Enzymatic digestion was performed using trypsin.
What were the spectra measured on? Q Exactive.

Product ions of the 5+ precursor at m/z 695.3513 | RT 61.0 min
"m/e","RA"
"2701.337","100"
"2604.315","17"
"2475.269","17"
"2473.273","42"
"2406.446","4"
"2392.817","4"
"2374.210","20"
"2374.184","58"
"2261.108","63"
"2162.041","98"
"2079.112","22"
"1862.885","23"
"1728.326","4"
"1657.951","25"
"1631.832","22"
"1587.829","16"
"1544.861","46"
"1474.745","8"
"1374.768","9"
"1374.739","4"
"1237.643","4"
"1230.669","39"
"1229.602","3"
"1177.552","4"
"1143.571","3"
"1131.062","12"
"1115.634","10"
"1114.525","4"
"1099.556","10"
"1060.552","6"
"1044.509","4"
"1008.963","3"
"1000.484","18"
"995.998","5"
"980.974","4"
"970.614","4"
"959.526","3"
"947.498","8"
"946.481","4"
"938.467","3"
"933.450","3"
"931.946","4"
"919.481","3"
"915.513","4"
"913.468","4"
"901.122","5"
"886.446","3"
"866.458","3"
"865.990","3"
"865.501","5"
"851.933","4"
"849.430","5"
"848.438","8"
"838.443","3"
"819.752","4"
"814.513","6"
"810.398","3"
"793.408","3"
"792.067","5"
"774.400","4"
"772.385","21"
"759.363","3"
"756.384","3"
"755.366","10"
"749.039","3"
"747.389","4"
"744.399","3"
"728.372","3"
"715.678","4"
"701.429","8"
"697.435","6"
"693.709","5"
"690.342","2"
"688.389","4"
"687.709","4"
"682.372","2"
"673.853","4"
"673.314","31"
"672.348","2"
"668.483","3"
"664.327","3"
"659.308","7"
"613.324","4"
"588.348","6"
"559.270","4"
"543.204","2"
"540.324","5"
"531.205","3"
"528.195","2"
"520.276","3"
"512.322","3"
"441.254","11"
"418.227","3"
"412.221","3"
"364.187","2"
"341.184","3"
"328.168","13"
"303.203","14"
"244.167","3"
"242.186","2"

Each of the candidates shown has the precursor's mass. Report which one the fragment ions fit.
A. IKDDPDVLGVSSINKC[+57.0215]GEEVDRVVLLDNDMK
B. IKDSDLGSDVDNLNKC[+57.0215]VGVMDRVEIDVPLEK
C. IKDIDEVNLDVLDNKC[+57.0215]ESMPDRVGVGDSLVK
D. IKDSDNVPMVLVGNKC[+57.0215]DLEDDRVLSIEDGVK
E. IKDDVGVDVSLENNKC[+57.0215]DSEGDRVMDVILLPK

Chosen: D (IKDSDNVPMVLVGNKC[+57.0215]DLEDDRVLSIEDGVK). Matched b and y ions stand at 3 for A, 5 for B, 4 for C, 29 for D and 2 for E.

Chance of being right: 0.99
Ion assignments:
303.203 y3 +GVK
418.227 y4 +D
747.389 y7 +SIE
959.526 y9 +VL
1115.634 y10 +R
1230.669 y11 +D
1474.745 y13 +ED
1587.829 y14 +L
851.933 y15++ +D
1862.885 y16 +C[+57.0215]
931.946 y16++
995.998 y17++ +K
664.327 y17+++
2162.041 y19 +GN
2261.108 y20 +V
1131.062 y20++
2374.184 y21 +L
792.067 y21+++
2473.273 y22 +V
2604.315 y23 +M
2701.337 y24 +P
901.122 y24+++
242.186 b2 +IK
559.270 b5 +DSD
673.314 b6 +N
772.385 b7 +V
1000.484 b9 +PM
1099.556 b10 +V
938.467 b25+++
1044.509 y18-NH3++
755.366 b7-NH3
328.168 int VPM
441.254 int PMVL
540.324 int PMVLV